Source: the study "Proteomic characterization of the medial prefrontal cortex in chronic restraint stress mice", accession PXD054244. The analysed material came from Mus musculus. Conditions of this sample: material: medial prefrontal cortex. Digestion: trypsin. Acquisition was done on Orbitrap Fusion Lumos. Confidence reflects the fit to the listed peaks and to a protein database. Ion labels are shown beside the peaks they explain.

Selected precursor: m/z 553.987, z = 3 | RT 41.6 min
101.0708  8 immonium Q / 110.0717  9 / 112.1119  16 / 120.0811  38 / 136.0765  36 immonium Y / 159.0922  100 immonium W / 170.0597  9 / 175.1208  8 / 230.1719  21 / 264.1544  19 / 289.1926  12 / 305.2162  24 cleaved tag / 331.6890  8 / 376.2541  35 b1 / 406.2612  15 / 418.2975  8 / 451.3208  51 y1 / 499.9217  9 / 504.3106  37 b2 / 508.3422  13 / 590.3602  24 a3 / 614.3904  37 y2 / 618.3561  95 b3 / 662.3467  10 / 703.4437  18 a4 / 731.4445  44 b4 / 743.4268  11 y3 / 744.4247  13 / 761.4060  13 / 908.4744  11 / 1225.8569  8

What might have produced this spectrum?
(tmtpro)-AQNLWEYK(tmtpro)
Match probability: 0.99